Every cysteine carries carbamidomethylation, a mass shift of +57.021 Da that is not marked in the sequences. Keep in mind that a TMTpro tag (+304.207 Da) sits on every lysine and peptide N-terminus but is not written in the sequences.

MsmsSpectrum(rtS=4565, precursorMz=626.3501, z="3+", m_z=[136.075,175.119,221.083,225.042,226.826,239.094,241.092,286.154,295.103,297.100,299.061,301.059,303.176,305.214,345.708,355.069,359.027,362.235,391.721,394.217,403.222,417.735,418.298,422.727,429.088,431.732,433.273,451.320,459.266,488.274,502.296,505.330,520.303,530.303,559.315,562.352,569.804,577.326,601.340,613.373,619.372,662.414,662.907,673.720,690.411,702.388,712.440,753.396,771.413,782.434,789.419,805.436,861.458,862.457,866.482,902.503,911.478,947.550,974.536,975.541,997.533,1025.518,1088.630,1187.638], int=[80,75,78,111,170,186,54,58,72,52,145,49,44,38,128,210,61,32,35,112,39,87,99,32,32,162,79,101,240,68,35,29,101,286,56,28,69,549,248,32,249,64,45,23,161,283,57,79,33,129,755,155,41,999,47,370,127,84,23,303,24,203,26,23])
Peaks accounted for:
175.119 y1
286.154 y2-NH3
303.176 y2
305.214 tag ion
362.235 b1
433.273 b2
459.266 y4
502.296 b3-H2O
520.303 b3
530.303 y5
559.315 b4-H2O
577.326 b4
601.340 y6
662.414 a5
690.411 b5
702.388 y7
771.413 y8-H2O
789.419 y8
805.436 b6
862.457 b7
902.503 y9
947.550 a8
975.541 b8
1088.630 b9
1187.638 y12
Rank 1: GASGIDGLLSTAAGVQR (moderate) / GASGIDGLISTAAGVQR (very low)

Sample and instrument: Protease used: trypsin. Instrument: Orbitrap Fusion Lumos.